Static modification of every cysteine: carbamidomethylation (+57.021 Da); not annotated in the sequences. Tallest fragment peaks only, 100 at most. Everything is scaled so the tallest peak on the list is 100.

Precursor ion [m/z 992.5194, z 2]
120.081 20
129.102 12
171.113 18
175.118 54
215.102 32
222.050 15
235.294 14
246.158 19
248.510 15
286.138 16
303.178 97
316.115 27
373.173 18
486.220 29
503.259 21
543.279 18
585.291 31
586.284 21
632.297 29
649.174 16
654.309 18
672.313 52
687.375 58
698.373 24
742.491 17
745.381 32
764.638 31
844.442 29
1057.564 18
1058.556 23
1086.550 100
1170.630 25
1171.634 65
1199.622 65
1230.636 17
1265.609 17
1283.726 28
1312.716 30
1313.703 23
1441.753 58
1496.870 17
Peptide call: DVASGLEIINQVLEEQAR
Chance of being right: 99%
Precursor mass error: -1.5 ppm
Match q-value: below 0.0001
Source protein: Regulator of telomere elongation helicase 1 (Rtel1, Q0VGM9)
Position in protein: 271-288
Observed mass: 1983.024 Da
Stretches of unproven order: D1-V2, G5-L6, N10-Q11, E15-Q16
Assignments: 175.118 y1, 215.102 b2, 246.158 y2, 286.138 b3, 373.173 b4, 503.259 y4, 543.279 b6, 632.297 y5, 654.309 b7-H2O, 672.313 b7, 745.381 y6, 844.442 y7, 1086.550 y9, 1199.622 y10, 1312.716 y11, 1441.753 y12
Likely interfering peptide: AVDEAVILLQEIGVLDQR (2+, m/z 991.05): 171.113 b2, 303.178 y2, 486.220 b5, 687.375 y6, 698.373 b7, 1057.564 y9, 1283.726 y11

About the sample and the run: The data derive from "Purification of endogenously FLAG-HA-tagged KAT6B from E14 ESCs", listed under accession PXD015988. Origin (species): Mus musculus. Recorded for this sample: strain: E14 embryonic stem cells; material: nuclear extract; genotype: endogenous N-terminal FLAG-HA-tagged Kat6b; treatment: FLAG affinity purification, bait KAT6B; extract: anti-FLAG pull-down eluate, in-gel trypsin digest. Digestion was done with trypsin. Fragmentation by HCD; spectra measured on Orbitrap Fusion Lumos.